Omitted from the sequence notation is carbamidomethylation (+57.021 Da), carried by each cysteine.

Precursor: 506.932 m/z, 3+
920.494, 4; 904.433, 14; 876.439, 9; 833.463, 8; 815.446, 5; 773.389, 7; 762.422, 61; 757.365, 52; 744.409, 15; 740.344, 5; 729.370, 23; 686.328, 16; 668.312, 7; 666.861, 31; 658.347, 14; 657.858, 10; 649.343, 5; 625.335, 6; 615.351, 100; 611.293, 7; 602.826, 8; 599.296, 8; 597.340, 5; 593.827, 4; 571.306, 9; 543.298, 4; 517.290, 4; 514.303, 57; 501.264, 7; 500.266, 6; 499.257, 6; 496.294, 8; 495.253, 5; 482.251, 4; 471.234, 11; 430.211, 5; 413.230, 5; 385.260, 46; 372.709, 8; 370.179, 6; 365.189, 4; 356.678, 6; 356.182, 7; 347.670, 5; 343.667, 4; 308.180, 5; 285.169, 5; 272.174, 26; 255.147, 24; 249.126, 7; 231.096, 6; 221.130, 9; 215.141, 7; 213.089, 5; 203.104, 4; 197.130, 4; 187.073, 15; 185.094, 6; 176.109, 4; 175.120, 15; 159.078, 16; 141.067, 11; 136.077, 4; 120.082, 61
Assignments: y1 +R = 175.120, y2 +P = 272.174, y3 +L = 385.260, y4 +E = 514.303, y5 +T = 615.351, y5(2+) = 308.180, y6 +F = 762.422, y7 +A = 833.463, y8 +S = 920.494, y10(2+) +RQ = 602.826, y11(2+) +Q = 666.861, b2 +GE = 187.073, b4 +QR = 471.234, b5 +Q = 599.296, b6 +S = 686.328, b6(2+) = 343.667, b7 +A = 757.365, b8 +F = 904.433, y2-NH3 = 255.147, y4-H2O = 496.294, y5-H2O = 597.340, y6-H2O = 744.409, y6-H2O(2+) = 372.709, y7-H2O = 815.446, y10-H2O(2+) = 593.827, y11-H2O(2+) = 657.858, y11-NH3(2+) = 658.347, b6-H2O = 668.312, b7-NH3 = 740.344, b7-H2O(2+) = 370.179, a2 = 159.078, a7 = 729.370, a8 = 876.439, int(FT-CO) = 221.130, int(FT) = 249.126, int(QR) = 285.169, int(QRQ) = 413.230, immonium F = 120.082
Hits:
  GEQRQSAFTELPR (99%)
PTMs: none
Share of listed intensity explained: 83%
Bonds covered: 11 of 12
Observed mass: 1517.774 Da
Order not shown by the fragments: G1-E2

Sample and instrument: Source organism: Homo sapiens. Proteins were cut into peptides with trypsin. Fragmentation technique: HCD.